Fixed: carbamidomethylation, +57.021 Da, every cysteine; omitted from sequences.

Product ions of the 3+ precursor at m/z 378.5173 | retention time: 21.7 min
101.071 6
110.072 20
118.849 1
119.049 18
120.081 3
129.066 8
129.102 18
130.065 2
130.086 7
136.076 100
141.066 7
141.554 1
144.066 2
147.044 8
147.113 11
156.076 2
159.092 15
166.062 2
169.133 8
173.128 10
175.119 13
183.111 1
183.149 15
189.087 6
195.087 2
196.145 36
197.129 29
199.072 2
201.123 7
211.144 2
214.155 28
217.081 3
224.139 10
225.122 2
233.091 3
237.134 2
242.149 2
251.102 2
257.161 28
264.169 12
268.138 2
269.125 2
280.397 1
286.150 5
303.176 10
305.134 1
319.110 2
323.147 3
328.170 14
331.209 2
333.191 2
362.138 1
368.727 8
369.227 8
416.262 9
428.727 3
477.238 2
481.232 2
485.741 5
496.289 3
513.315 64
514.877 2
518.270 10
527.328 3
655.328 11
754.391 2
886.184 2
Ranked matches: {"YDTVHGQWK": "near certain, 99%"}
Formula: C52H72N14O15 | Calculated mass: 1132.5302 Da | Bond coverage: 6 of 8 | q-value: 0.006 | Measured neutral mass: 1132.530 Da
Peak assignments:
- 101.071: immonium Q
- 110.072: immonium H
- 129.102: y1-H2O
- 130.086: y1-NH3
- 136.076: immonium Y
- 147.113: y1
- 159.092: immonium W
- 251.102: a2
- 323.147: HGQ internal
- 328.170: y5^2+
- 333.191: y2
- 362.138: b3-H2O
- 485.741: y8^2+
- 518.270: y4
- 655.328: y5
- 754.391: y6

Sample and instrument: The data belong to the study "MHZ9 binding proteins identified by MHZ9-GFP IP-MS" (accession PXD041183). Sample from Oryza sativa. Conditions of this sample: material: etiolated seedlings; treatment: ethylene; dose: 10 μL/L; time: 8 h ethylene, 2-day-old seedlings; extract: GFP-Trap immunoprecipitation. Enzymatic digestion was performed using trypsin. Mass spectrometer: Q Exactive.